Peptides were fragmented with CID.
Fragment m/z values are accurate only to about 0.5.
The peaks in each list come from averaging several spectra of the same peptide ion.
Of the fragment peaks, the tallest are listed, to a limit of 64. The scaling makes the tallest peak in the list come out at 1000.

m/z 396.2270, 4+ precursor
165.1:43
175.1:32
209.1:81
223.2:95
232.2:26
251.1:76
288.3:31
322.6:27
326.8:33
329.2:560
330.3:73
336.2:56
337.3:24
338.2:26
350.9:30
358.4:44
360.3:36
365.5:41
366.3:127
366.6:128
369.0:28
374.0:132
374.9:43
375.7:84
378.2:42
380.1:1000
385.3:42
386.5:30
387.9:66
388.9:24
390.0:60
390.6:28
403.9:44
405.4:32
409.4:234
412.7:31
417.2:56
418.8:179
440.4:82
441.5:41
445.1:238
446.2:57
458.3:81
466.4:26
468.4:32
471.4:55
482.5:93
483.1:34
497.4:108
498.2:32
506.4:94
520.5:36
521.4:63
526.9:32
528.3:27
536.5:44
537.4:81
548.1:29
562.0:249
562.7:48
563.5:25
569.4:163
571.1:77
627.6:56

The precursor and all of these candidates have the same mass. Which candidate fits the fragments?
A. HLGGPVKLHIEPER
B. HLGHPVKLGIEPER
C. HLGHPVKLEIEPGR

C, peptide HLGHPVKLEIEPGR. Matching b and y ions: 8 for A, 14 for B and 23 for C.

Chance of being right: 99%
What each peak is:
380.1 → y10 3+
329.2 → y3
445.1 → b4
418.8 → b11 3+
569.4 → y10 2+
497.4 → b9-H2O 2+
223.2 → b4 2+ or a2
506.4 → b9 2+
482.5 → y13 3+
375.7 → b10 3+
458.3 → y4
251.1 → b2
446.2 → b4 13C
175.1 → y1
232.2 → y2